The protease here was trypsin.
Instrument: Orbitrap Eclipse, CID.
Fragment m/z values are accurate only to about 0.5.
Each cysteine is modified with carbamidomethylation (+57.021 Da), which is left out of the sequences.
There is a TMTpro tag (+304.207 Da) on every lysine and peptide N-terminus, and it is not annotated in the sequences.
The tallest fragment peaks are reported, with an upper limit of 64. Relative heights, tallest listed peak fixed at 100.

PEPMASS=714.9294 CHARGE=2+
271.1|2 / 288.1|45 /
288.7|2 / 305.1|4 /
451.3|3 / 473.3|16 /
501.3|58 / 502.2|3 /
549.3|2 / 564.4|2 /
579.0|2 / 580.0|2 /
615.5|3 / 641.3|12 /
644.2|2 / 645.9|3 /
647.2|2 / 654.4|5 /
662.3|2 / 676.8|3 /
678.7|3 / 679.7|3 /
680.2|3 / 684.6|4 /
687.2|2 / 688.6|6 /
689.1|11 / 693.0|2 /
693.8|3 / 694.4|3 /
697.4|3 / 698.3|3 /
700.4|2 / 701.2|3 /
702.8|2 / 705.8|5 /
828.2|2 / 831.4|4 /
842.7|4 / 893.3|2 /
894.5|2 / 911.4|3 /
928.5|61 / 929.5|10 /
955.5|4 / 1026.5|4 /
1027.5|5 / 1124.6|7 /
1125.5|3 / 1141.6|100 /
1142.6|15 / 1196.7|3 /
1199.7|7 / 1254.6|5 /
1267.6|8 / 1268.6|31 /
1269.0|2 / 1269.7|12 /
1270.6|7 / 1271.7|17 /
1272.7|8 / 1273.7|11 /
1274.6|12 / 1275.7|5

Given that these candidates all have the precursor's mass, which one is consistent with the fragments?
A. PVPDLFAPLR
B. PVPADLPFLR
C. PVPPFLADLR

Candidate C, PVPPFLADLR.

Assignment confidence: 0.99
Fragment assignments:
271.1  y2-NH3+
288.1  y2+
473.3  a2+
501.3  b2+
502.2  b2+ 13C
831.4  y7+
911.4  y8-NH3+
928.5  y8+
929.5  y8+ 13C
955.5  b6+
1026.5  b7+
1027.5  y9+
1141.6  b8+
1142.6  b8+ 13C
1254.6  b9+